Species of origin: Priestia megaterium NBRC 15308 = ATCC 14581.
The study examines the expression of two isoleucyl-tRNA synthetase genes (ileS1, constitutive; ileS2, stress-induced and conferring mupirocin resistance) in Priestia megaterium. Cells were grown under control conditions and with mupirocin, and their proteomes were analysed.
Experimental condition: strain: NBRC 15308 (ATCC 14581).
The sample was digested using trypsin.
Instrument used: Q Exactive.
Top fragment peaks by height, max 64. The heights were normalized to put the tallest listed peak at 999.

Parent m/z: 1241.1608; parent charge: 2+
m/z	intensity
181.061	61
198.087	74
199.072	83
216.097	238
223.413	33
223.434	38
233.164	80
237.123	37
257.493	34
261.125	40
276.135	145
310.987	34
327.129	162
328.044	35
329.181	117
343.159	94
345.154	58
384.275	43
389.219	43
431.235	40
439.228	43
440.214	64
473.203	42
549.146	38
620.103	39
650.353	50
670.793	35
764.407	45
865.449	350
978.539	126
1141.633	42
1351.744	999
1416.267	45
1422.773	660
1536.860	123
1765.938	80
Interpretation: FQSQILNDIAPYLITNQSFLR, very likely, 90%
PTMs: none
Formula: C114H177N29O33
Intensity explained: 67%
Bond coverage: 6 of 20
Protein: Glycosyl transferases group 1 family protein (BG04_3406, A0A0B6AVE4)
Residues: 14-34
Taxon: Priestia megaterium
Precursor neutral mass: 2480.307 Da
Order not shown by the fragments: F1-Q2, S3-I9, P11-L13, N16-R21
Peak identities: 198.087 [internal QS-H2O] | 216.097 [internal QS] | 261.125 [internal PY] | 276.135 [b2] | 329.181 [internal SQI] | 345.154 [b3-H2O] | 764.407 [y6] | 865.449 [y7] | 978.539 [y8] | 1351.744 [y11] | 1422.773 [y12]